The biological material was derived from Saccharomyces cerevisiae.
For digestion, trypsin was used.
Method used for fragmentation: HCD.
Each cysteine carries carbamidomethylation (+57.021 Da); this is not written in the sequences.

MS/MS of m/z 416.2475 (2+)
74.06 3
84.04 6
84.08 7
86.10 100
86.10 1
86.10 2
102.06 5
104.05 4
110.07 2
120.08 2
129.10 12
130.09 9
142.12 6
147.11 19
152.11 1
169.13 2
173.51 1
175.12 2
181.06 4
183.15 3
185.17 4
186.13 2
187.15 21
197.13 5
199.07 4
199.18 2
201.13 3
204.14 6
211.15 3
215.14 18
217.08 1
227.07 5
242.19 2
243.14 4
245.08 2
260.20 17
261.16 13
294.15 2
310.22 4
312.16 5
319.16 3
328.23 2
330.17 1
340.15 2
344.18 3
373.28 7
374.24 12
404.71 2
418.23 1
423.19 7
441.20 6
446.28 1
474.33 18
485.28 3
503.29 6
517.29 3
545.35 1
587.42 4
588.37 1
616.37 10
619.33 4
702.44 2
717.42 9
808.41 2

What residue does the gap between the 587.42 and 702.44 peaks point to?
The step is 115.02; aspartate (D) has residue mass 115.03 and matches it.

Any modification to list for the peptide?
No, there is none to report.

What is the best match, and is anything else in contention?
EDITLLK
ID confidence: 0.99

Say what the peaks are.
74.06 immonium T; 84.04 immonium E-H2O; 84.08 immonium K-NH3; 86.10 immonium L/I; 102.06 a1; 129.10 y1-H2O; 130.09 y1-NH3; 147.11 y1; 187.15 int IT-CO; 197.13 int IT-H2O; 215.14 int IT; 217.08 a2; 227.07 b2-H2O; 242.19 y2-H2O; 245.08 b2; 260.20 y2; 310.22 int ITL-H2O; 328.23 int ITL; 330.17 a3; 340.15 b3-H2O; 373.28 y3; 441.20 b4-H2O; 474.33 y4; 587.42 y5; 702.44 y6

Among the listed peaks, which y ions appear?
y1, y2, y3, y4, y5 and y6.

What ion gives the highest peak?
m/z 86.10 is immonium L/I: the immonium ion of leucine or isoleucine.